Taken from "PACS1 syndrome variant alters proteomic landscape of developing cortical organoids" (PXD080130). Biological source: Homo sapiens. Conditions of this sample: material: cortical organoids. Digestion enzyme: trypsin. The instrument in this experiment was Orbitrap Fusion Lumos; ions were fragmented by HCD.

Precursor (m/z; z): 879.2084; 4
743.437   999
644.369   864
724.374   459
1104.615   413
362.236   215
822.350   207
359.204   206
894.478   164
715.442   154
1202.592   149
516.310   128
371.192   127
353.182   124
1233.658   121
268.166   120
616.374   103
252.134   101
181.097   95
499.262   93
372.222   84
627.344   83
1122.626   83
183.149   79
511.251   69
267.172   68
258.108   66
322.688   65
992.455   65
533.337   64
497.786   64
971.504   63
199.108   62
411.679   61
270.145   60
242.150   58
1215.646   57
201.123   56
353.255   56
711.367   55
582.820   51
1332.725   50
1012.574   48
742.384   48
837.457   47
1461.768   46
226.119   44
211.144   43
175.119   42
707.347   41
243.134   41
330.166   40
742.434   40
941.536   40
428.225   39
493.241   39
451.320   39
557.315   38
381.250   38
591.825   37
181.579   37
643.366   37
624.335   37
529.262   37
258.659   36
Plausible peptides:
#1 [+304.2071]-GPGQVPTATSALSLELQEVEPLGLPQAS[+79.9663]PSR (near certain)
Modifications: a TMTpro tag on the N-terminus and phosphorylation on S28
Molecular formula: C144[13C]7H251N38[15N]2O53P
Calculated mass: 3512.8088 Da
Share of listed intensity explained: 84%
Cleavages seen: 11 of 30
Protein match: Enhancer of mRNA-decapping protein 4 (EDC4, Q6P2E9)
Species: Homo sapiens
Residues the ladder does not order: P2-G3, P6-T7, T9-E20, P21-L22, G23-L24, P25-S28, P29-S30
Matched peaks:
  743.437 b(5)
  644.369 b(4)
  724.374 y(7)-H3PO4
  1104.615 y(11)-H3PO4
  362.236 b(1)
  822.350 y(7)
  359.204 y(3)
  894.478 y(9)-H3PO4
  715.442 a(5)
  1202.592 y(11)
  516.310 b(3)
  371.192 internal ELQ
  353.182 internal ELQ-H2O
  1233.658 y(12)-H3PO4
  268.166 internal PLG
  616.374 a(4)
  252.134 internal PTA-H2O
  181.097 internal PT-H2O
  499.262 y(5)-H3PO4
  627.344 b(4)-NH3
  183.149 internal PL-CO
  258.108 internal QE
  992.455 y(9)
  199.108 internal PT
  411.679 y(7)(2+)
  270.145 internal PTA
  242.150 internal LQ
  201.123 internal LS
  1332.725 y(13)-H3PO4
  1012.574 b(8)
  837.457 y(8)-H3PO4
  1461.768 y(14)-H3PO4
  226.119 internal PQ
  211.144 internal PL
  175.119 y(1)
  707.347 y(13)-NH3(2+)
  243.134 internal LE
  330.166 internal SLE
  941.536 b(7)
  428.225 y(4)-H3PO4
  381.250 internal PLGL
  529.262 internal PTATSA